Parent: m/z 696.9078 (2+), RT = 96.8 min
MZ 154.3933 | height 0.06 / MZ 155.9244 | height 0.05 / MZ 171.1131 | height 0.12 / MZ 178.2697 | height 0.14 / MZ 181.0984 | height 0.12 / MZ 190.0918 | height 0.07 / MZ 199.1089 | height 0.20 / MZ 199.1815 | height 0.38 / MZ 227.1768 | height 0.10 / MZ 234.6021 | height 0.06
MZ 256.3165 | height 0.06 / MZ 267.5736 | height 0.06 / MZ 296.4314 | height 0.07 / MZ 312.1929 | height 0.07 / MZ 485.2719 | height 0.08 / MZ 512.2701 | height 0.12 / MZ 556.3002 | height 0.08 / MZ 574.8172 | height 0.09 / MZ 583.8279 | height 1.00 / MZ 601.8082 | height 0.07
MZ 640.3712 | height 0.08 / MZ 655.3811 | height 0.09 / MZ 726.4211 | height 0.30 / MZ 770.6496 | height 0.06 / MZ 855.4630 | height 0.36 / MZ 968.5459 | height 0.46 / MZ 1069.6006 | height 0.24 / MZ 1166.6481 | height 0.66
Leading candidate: ILPTLEAVAALGN(-17.03)K, favoured, 70%
Peak labels:
y12²⁺: 583.8279
y12: 1166.6481
y10: 968.5459
a2: 199.1815
y9: 855.4630
y8: 726.4211
y11: 1069.6006
internal PT: 199.1089
internal PT-H2O: 181.0984
internal AV: 171.1131
b2: 227.1768
y12-H2O²⁺: 574.8172
y7: 655.3811
y5: 485.2719
y13²⁺: 640.3712
internal LPT: 312.1929

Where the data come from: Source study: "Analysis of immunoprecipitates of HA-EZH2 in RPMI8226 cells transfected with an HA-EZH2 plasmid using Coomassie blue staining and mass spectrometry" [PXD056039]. The material is from Homo sapiens. Sample details: strain: RPMI8226; material: myeloma cell line immunoprecipitate; genotype: transfected with HA-EZH2 plasmid; treatment: anti-HA immunoprecipitation (bait HA-EZH2); extract: anti-HA immunoprecipitate, SDS-PAGE gel band, trypsin digest. The digest was prepared with trypsin. Acquisition: HCD on LTQ Orbitrap.